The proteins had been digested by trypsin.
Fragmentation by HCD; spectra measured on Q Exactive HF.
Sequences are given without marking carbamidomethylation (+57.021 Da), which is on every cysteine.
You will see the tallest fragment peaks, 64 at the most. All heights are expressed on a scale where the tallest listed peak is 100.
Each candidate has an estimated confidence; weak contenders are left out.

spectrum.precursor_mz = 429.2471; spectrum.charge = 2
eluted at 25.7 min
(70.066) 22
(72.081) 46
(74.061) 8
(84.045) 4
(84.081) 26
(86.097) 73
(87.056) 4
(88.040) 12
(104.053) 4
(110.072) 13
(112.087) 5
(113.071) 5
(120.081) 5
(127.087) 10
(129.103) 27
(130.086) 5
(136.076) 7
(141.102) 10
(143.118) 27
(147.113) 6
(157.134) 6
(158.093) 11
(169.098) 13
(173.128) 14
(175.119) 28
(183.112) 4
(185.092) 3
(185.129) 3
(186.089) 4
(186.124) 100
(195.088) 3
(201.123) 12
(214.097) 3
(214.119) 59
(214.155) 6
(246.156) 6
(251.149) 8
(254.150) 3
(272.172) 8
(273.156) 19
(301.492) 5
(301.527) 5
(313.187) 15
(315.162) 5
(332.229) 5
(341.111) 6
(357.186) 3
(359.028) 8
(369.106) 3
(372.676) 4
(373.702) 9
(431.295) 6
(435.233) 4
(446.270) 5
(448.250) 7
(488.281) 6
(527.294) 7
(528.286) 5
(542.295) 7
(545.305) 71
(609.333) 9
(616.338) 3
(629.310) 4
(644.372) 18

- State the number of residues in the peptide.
  8 amino acid residues.

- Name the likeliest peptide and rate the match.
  {"NVVPSVSR": "85%"}

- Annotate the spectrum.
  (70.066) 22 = immonium P
(72.081) 46 = immonium V
(74.061) 8 = none
(84.045) 4 = none
(84.081) 26 = none
(86.097) 73 = none
(87.056) 4 = a1+
(88.040) 12 = none
(104.053) 4 = none
(110.072) 13 = none
(112.087) 5 = immonium R-NH3
(113.071) 5 = none
(120.081) 5 = none
(127.087) 10 = none
(129.103) 27 = none
(130.086) 5 = none
(136.076) 7 = none
(141.102) 10 = none
(143.118) 27 = none
(147.113) 6 = none
(157.134) 6 = none
(158.093) 11 = y1-NH3+
(169.098) 13 = none
(173.128) 14 = none
(175.119) 28 = y1+
(183.112) 4 = none
(185.092) 3 = int PS
(185.129) 3 = none
(186.089) 4 = none
(186.124) 100 = a2+
(195.088) 3 = none
(201.123) 12 = none
(214.097) 3 = none
(214.119) 59 = b2+
(214.155) 6 = none
(246.156) 6 = none
(251.149) 8 = none
(254.150) 3 = none
(272.172) 8 = none
(273.156) 19 = y5++
(301.492) 5 = none
(301.527) 5 = none
(313.187) 15 = b3+
(315.162) 5 = none
(332.229) 5 = none
(341.111) 6 = none
(357.186) 3 = none
(359.028) 8 = none
(369.106) 3 = none
(372.676) 4 = none
(373.702) 9 = none
(431.295) 6 = none
(435.233) 4 = none
(446.270) 5 = none
(448.250) 7 = y4+
(488.281) 6 = none
(527.294) 7 = y5-H2O+
(528.286) 5 = none
(542.295) 7 = none
(545.305) 71 = y5+
(609.333) 9 = none
(616.338) 3 = none
(629.310) 4 = none
(644.372) 18 = y6+

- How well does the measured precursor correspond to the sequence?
  The calculated value is m/z 429.2456, and the resulting error is +3.5 ppm.